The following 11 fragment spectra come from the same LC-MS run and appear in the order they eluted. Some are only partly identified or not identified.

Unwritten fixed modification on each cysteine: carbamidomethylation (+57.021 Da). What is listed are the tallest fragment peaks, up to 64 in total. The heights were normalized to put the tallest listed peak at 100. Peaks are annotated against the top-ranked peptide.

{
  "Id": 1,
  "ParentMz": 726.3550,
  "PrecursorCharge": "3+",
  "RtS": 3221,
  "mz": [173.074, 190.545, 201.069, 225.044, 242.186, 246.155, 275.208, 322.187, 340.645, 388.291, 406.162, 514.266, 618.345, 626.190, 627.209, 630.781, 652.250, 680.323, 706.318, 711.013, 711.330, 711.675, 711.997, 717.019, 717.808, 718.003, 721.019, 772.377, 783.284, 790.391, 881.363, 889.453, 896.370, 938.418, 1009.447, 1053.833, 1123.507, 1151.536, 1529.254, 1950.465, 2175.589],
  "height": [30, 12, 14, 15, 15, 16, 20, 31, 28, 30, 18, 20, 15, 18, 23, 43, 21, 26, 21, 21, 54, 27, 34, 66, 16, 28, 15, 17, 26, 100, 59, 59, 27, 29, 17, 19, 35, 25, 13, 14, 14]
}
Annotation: y7 790.391; y8 889.453; y3 388.291; b6++ 340.645; b10 1151.536; y2 275.208; b7++ 406.162; y7-H2O 772.377; y5 618.345
Peptide matches:
  M(ox)VAD(-h2o)HQMLLNHVGDDDLKK	0.25
  MVAD(-h2o)HQM(ox)LLNHVGDDDLKK	0.10
The peaks do not settle the modification site.

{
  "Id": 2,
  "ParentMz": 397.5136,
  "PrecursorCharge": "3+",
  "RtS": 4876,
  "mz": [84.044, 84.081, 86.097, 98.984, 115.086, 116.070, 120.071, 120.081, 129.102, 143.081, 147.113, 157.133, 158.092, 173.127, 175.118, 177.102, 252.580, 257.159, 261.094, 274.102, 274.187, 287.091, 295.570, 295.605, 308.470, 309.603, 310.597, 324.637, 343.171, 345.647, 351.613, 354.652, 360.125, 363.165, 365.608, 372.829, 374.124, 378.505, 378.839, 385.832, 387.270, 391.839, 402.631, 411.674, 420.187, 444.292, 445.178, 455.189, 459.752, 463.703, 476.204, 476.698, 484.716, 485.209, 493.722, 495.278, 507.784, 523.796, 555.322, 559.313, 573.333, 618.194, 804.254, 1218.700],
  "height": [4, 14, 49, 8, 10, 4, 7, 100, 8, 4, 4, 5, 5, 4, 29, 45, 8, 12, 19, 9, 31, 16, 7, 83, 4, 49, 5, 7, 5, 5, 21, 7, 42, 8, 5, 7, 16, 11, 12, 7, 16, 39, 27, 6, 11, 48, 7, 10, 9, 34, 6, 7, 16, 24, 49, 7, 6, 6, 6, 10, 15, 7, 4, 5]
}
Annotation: no ion series assigned
Peptide matches: none found

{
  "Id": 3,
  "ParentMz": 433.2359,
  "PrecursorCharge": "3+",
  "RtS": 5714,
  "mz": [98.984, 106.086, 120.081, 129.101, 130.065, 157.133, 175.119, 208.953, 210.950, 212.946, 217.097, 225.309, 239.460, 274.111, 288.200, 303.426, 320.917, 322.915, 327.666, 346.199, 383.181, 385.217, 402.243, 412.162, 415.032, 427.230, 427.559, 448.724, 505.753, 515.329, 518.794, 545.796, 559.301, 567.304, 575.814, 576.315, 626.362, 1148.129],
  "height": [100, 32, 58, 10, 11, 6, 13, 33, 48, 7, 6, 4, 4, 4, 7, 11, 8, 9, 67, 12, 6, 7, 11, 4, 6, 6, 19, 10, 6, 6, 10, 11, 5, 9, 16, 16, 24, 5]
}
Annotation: imm(F) 120.081; prec-NH3+++ 427.559; y9++ M+1 576.315; y9++ 575.814; y1 175.119; y8+++ 346.199; y3 402.243; y8++ 518.794; b7++ 448.724; y9-NH3++ 567.304; y2 288.200; y3-NH3 385.217; prec-H2O+++ 427.230; b6-H2O++ 383.181; y4 515.329; b8++ 505.753
Peptide matches:
  FNLIKELNLR + a calcium ion in place of two protons (+37.947 Da) (site open)	0.90

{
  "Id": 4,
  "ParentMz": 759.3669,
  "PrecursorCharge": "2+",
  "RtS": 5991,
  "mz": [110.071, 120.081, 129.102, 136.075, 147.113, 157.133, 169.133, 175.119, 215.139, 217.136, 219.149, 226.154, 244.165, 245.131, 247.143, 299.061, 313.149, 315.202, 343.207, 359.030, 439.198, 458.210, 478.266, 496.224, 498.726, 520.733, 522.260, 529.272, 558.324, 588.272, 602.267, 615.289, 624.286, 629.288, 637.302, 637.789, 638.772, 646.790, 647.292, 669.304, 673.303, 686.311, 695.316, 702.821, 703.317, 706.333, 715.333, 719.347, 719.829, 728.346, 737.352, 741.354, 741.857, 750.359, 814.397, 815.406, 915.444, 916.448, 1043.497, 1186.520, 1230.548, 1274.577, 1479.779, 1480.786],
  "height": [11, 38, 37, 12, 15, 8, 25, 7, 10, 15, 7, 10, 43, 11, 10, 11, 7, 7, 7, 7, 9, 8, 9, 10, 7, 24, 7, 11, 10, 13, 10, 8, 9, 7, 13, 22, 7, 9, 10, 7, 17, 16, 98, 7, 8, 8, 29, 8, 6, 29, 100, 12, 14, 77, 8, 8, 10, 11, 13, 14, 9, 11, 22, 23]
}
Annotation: prec-H2O++ 750.359; y2 244.165; y1-H2O 129.102; a2 217.136; y1 147.113; y11++ 637.302; imm(Y) 136.075; b2 245.131; y2-H2O 226.154; y4 478.266; y12++ M+1 703.317; y3 315.202; y9++ 522.260; y12++ 702.821
Peptide matches:
  LMTETLALEYAPK with a calcium ion in place of two protons (+37.947 Da); the site is not settled	0.75

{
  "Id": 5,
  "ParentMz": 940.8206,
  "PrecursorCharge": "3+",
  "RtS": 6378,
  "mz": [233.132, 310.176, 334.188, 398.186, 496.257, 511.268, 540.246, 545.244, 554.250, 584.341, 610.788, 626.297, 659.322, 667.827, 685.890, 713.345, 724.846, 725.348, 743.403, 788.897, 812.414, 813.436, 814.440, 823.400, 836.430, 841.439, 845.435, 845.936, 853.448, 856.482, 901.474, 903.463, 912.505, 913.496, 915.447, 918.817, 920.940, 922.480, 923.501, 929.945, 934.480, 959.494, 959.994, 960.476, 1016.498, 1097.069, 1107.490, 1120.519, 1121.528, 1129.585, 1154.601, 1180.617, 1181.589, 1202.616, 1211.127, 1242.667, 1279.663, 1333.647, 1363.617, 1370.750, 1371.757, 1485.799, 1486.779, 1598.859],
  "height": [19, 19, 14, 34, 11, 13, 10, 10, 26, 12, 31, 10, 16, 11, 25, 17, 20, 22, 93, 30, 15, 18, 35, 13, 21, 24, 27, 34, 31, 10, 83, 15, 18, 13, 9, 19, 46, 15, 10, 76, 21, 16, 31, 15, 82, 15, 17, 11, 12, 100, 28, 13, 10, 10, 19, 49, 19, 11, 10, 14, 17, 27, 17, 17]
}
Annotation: y10 1129.585; y6 743.403; y8 901.474; y9 1016.498; y11 1242.667; y7 814.440; b14++ M+1 845.936; b3 398.186; b10++ 610.788; b16++ M+1 959.994; y22+++ 853.448; b13++ 788.897; y20++ 1154.601; b14++ 845.435; y13 1485.799; b9++ 554.250; y12++ 685.890; b12++ M+1 725.348; b14-H2O++ 836.430; prec-NH3+++ 934.480; b12++ 724.846; y21++ 1211.127; y22++ 1279.663; prec-CH4SO+++ 918.817; a2 233.132; b9 1107.490; y12 M+1 1371.757; y14 1598.859; b16++ 959.494; y19++ 1097.069; y12 1370.750; b3-CH4SO 334.188; b4 511.268; b11 1333.647; y21-NH3++ 1202.616; y15++ 856.482; b9-H2O++ 545.244; b5 626.297
Peptide matches:
  M(ox)LHLDENTHLIDKLLDSAPQTIER picked at isotope +2	0.99
Bonds covered: 14 of 23

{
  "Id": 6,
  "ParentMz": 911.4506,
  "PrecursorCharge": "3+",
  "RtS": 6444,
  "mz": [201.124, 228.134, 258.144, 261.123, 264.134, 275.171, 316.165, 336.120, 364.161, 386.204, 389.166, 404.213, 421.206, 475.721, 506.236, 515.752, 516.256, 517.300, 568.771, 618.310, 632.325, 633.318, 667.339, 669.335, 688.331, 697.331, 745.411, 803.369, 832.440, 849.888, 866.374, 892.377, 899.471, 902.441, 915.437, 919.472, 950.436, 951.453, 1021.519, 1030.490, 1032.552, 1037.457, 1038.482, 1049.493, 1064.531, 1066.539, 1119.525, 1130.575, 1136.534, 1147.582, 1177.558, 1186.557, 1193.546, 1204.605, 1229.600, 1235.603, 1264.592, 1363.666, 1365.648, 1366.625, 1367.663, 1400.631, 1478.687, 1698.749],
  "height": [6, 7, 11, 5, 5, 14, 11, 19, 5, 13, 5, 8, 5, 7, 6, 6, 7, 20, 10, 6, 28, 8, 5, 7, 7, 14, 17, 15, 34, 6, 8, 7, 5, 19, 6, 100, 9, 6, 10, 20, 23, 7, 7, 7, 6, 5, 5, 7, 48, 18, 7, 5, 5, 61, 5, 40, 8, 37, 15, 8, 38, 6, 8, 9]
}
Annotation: y8 919.472; y11 1204.605; b10 1136.534; b11 1235.603; y12 1367.663; b12 1363.666; y7 832.440; y5 632.325; y9 1032.552; y4 517.300; YGD internal 336.120; y8-NH3 902.441; y10 1147.582; y6 745.411; b6 697.331; y2 275.171; y3-H2O 386.204; y2-NH3 258.144; b3-H2O 316.165; b9 1021.519; b10++ 568.771; y3 404.213; y13-NH3 1478.687; a6 669.335; NL internal 228.134; b11++ 618.310; b15++ 849.888; IS internal 201.124; PEH internal 364.161; PNLDVQ internal 667.339
Peptide matches:
  VSFPEHPNLDVQYGDISSIDLEQK picked at isotope +2	0.99
Bonds covered: 15 of 23

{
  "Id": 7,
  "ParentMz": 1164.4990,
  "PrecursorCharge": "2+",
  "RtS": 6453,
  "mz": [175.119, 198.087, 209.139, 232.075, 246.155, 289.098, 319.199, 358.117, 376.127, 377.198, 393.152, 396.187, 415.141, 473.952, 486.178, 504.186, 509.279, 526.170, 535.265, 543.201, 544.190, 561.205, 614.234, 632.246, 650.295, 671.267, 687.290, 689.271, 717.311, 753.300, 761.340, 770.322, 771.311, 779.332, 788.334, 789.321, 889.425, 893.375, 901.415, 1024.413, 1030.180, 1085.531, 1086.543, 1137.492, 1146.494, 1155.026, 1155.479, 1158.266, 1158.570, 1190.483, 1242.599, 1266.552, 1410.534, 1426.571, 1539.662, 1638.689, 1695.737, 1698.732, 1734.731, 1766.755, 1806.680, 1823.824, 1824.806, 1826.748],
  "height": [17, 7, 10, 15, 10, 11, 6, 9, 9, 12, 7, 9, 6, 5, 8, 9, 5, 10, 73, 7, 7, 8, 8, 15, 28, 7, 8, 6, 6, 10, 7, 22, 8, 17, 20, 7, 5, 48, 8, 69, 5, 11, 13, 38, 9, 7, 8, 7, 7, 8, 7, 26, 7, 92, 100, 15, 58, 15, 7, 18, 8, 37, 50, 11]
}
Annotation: y13 1539.662; y12 1426.571; y5 535.265; y9 1024.413; y15 1695.737; y8 893.375; y10 1137.492; y17 1823.824; y6 650.295; y11 1266.552; y13++ 770.322; b9 788.334; y16 1766.755; y7 779.332; y1 175.119; b2 232.075; b7 632.246; y3 377.198; b3 289.098; y2 246.155; b5 504.186; b4-H2O 358.117; b4 376.127; b7-H2O 614.234; b10 901.415; b5-H2O 486.178; b6 561.205; prec-NH3++ 1155.479; b12 1190.483; b9-NH3 771.311; b6-NH3 544.190; b8-H2O 671.267; b6-H2O 543.201; b8 689.271
Peptide matches:
  ACGSQGAGVICEIMNEDGTMAR picked at isotope +1	0.99
Bonds covered: 19 of 21

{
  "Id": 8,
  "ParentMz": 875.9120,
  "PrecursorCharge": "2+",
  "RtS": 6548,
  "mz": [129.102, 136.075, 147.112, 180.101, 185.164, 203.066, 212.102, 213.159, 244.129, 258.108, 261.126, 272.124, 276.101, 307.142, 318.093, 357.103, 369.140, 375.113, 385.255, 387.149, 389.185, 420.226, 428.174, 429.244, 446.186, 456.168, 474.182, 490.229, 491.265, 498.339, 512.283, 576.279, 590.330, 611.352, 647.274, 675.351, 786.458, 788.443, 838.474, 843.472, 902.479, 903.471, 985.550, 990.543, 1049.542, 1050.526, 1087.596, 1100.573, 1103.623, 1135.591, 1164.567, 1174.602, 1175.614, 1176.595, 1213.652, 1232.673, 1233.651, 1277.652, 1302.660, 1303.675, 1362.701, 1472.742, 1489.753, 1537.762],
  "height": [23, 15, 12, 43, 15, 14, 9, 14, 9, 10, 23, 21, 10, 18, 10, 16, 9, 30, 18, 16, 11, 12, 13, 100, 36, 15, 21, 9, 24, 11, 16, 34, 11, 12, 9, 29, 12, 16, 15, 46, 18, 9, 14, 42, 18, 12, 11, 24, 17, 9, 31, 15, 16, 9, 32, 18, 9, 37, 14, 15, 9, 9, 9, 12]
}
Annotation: y4 429.244; y11 1277.652; a5 446.186; y5 576.279; y11-CH4SO 1213.652; y10 1164.567; b4 375.113; y6 675.351; y10-CH4SO 1100.573; y1-H2O 129.102; b5 474.182; DGV internal 272.124; y9 1049.542; y8 902.479; DDGV internal 387.149; y5-CH4SO 512.283; b4-H2O 357.103; y8-CH4SO 838.474; b5-H2O 456.168; b2 203.066; y9-CH4SO 985.550; y6-CH4SO 611.352; y1 147.112; b3 318.093; LDFN internal 490.229
Peptide matches:
  SDDGVLDFNIVM(ox)PNAK	0.90
Bonds covered: 11 of 15

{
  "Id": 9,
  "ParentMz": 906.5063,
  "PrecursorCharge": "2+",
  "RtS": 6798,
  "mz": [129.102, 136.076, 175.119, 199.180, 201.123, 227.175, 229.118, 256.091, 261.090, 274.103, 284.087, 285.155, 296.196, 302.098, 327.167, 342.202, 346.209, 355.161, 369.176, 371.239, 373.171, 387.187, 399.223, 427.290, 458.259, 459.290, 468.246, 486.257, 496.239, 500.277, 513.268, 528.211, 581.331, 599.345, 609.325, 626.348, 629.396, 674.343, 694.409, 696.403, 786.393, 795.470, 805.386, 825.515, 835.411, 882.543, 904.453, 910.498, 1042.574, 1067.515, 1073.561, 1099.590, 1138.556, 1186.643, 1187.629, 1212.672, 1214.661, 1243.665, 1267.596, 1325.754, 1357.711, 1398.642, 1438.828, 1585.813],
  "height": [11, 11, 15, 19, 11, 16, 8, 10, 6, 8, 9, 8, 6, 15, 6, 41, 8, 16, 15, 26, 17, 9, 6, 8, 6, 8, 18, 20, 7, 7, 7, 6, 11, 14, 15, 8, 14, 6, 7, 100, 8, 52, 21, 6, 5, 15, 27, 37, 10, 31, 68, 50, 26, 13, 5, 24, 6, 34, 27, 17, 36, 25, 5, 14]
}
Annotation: y11 1099.590; y12 1212.672; b5 486.257; b5-H2O 468.246; b4 373.171; y13 1325.754; b4-H2O 355.161; y9 882.543; b6 599.345; y6 629.396; y1-H2O 129.102; b6-H2O 581.331; y10 1042.574; b3-H2O 256.091; y4 459.290; y3 346.209; TVII internal 427.290; b3 274.103; b7-H2O 694.409; y10-NH3++ 513.268; y8 825.515; a5 458.259; y14 1438.828
Peptide matches:
  GDTVIILGCGPVGLLAQK picked at isotope +1	0.99
Bonds covered: 11 of 17
Looks chimeric with: ILDLNGLYDVPVEPVR, 2+, precursor 906.50. Ions: y1 175.119; b2 227.175; b3 342.202; y3 371.239; b6 626.348; y6 696.403; y7 795.470; y8 910.498; y9 1073.561; y10 1186.643; y11 1243.665; y12 1357.711; y14 1585.813

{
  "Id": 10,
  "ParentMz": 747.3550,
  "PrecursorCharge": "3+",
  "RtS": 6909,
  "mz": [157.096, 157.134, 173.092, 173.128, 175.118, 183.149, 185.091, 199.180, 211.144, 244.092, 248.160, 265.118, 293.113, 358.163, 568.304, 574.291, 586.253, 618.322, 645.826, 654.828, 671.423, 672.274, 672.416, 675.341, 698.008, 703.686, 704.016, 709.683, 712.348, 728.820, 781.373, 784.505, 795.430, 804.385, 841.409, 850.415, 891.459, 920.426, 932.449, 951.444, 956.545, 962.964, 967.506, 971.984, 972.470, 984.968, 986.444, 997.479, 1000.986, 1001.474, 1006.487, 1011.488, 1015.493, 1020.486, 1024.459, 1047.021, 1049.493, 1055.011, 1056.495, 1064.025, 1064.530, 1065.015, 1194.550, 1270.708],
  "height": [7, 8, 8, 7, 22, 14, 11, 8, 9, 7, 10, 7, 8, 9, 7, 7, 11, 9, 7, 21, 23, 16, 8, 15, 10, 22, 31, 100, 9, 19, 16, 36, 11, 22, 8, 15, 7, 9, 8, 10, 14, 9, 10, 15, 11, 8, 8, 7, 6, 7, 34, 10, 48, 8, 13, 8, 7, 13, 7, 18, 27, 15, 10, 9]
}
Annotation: y1 175.118; y7 804.385; y6 675.341; y10 1194.550; y8 951.444; a2 199.180; b8 932.449; y5 574.291
Peptide matches:
  ILDELSTCLDQFETDANVR picked at isotope +1	0.90
Bonds covered: 7 of 18

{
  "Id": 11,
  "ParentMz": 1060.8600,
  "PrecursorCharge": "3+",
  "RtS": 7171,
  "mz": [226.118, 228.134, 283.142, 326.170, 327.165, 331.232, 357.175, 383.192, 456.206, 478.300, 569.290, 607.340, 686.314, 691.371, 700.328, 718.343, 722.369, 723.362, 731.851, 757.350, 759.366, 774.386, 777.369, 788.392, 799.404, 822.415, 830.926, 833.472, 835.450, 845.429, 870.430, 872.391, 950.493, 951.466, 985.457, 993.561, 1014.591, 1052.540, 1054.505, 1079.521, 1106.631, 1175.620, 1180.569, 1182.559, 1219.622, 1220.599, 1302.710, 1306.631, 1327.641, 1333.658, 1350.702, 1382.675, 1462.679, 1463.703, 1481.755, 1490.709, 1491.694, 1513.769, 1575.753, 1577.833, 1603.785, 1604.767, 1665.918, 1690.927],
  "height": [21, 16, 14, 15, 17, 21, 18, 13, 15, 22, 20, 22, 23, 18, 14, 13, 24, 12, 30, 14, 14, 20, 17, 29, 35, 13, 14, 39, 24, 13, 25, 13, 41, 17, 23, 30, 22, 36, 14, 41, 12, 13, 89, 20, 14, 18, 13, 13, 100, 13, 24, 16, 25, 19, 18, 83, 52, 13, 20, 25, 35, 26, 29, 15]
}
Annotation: y11 1327.641; y10 1180.569; y12 1490.709; y8 950.493; y9 1079.521; b7 799.404; y13 1603.785; b13++ 731.851; b14++ 788.392; b8 870.430; b13 1462.679; y6 722.369; y7 835.450; b9 985.457; PQTEMV internal 686.314; y5 607.340; y4 478.300; y3 331.232; PQ internal 226.118; b14 1575.753; b5 569.290; b21-NH3++ 1220.599; PQT internal 327.165; PQTE internal 456.206; b6 700.328; prec-NH3+++ 1054.505; b12 1333.658
Peptide matches:
  LPQTEMVADKGYEILYFTEDIDEFAIK picked at isotope +2	0.99
Bonds covered: 18 of 26

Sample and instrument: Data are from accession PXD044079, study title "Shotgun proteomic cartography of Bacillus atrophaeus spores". Species of origin: Bacillus atrophaeus ATCC 9372. Shotgun proteomics was used to catalogue the proteome of Bacillus atrophaeus spores, a biological indicator used to test decontamination procedures. Four spore protein samples were analysed. Sample details: strain: ATCC 9372; material: spores; extract: SDS-PAGE single band, trypsin digest. Proteolysis: trypsin. The data come from Q Exactive HF.